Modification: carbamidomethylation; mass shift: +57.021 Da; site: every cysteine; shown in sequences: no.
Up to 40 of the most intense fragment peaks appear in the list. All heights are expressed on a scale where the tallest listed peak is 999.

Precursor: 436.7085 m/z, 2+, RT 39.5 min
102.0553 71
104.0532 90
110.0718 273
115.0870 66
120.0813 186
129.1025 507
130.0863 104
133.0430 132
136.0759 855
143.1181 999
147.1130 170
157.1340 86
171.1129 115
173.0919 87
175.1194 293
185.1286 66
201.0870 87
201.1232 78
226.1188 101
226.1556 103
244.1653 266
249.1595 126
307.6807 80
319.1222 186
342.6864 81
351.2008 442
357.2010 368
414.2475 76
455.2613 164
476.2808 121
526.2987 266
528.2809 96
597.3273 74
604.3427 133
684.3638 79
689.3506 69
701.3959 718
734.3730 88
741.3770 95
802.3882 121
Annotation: y1 +K 147.1130, y2 +P 244.1653, y4 +PN 455.2613, y5 +A 526.2987, y1-H2O 129.1025, y1-NH3 130.0863, y2-H2O 226.1556, a1 133.0430, a2 319.1222
Rank 1: CWAPNPK, 99%
Mods: only the fixed ones
Formula: C39H57N11O10S
Theoretical neutral mass: 871.4011 Da
Matched intensity: 23%
Bonds covered: 4 of 6
Protein match: Inactive tyrosine-protein kinase 7 (Ptk7, Q8BKG3)
Location: 1035-1041
Neutral mass: 871.402 Da
Residues the ladder does not order: C1-W2, P4-N5

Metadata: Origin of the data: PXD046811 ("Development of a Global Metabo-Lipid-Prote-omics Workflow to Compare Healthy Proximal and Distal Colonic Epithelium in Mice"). The sample was obtained from Mus musculus. Proteins were cut into peptides with trypsin. Instrument = Q Exactive HF-X; fragmentation = HCD.